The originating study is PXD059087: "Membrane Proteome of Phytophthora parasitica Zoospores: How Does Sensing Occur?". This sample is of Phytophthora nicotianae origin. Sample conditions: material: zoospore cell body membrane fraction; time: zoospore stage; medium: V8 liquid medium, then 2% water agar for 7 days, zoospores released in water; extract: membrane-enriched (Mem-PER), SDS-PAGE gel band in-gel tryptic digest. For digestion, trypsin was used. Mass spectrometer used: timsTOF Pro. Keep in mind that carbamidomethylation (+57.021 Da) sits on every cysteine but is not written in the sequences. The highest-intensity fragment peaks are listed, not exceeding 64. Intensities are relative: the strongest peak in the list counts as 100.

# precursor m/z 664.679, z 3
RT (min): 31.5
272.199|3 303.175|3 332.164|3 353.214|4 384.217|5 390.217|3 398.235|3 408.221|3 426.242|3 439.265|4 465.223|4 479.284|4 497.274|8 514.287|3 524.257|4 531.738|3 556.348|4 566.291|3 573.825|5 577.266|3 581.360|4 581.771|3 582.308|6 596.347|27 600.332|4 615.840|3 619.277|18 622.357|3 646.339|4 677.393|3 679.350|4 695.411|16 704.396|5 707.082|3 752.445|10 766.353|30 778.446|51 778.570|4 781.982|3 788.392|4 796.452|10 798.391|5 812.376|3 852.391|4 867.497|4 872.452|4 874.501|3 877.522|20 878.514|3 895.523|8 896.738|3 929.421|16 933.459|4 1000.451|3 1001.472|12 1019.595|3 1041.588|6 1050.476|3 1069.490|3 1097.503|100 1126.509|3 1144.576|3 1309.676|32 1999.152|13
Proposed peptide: PVTQAVVTVPAYFNDSQR (prob. 0.99)
Mods: none | Formula: C89H138N24O28 | Calculated monoisotopic mass: 1991.0112 Da | Intensity explained: 60% | Backbone bonds with an ion: 12 of 17 | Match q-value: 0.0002 | Observed mass: 1991.015 Da | Order not fixed by the main ion series: P1-Q4, N14-D15, Q17-R18
Fragment ions: 303.18 is y2, 390.22 is y3, 619.28 is y5, 766.35 is y6, 929.42 is y7, 1000.45 is y8, 1097.50 is y9, 426.24 is b4, 497.27 is b5, 596.35 is b6, 695.41 is b7, 796.45 is b8, 895.52 is b9, 408.22 is b4-H2O, 677.39 is b7-H2O, 778.45 is b8-H2O, 877.52 is b9-H2O, 878.51 is b9-NH3, 332.16 is int PAY